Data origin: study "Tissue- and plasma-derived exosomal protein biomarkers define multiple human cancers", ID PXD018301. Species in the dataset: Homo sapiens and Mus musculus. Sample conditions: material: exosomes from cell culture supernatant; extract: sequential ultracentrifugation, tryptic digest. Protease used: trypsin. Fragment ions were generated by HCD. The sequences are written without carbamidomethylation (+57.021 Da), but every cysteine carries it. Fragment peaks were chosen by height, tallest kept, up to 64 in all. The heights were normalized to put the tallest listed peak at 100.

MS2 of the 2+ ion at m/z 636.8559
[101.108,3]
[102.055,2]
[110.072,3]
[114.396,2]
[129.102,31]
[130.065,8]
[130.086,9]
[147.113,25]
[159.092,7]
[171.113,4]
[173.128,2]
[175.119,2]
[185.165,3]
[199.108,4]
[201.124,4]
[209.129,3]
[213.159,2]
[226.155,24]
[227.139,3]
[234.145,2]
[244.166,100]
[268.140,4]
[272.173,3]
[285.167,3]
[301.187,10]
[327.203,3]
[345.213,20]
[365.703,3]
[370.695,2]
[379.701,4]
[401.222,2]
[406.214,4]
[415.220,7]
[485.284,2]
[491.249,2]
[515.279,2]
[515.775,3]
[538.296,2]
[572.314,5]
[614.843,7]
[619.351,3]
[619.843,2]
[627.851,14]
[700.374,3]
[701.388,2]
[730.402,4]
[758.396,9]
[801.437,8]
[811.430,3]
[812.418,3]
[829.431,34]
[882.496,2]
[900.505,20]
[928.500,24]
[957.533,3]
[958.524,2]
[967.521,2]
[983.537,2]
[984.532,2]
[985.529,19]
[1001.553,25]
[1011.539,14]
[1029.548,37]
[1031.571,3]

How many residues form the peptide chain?
Number of residues: 11.

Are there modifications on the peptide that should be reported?
None to report.

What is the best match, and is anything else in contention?
RQTVSWAVTPK [0.99]

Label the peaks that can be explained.
imm. K	101.11
y1-18	129.10
y1-17	130.09
y1	147.11
imm. W	159.09
int. AV	171.11
int. TV-28	173.13
int. TP	199.11
int. TV	201.12
y2-18	226.16
y2-17	227.14
y2	244.17
b2-17	268.14
b2	285.17
y3-18	327.20
y3	345.21
b6-18^2	370.70
b6^2	379.70
b7-18^2	406.21
b7^2	415.22
b4	485.28
b9^2	515.28
b5	572.31
precursor-18^2	627.85
a6	730.40
b6	758.40
a7	801.44
b7	829.43
a8	900.51
b8	928.50
a9	1001.55
b9-18	1011.54
b9	1029.55

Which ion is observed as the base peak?
m/z 244.166 is identified as y2, representing the last 2 residues (PK), charge 1+.

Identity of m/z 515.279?
The peak at m/z 515.279 is the ion b9^2, which here means the first 9 residues (RQTVSWAVT), charge 2+.

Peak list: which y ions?
y1, y2 and y3.

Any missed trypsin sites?
Missed sites: 1, after R1.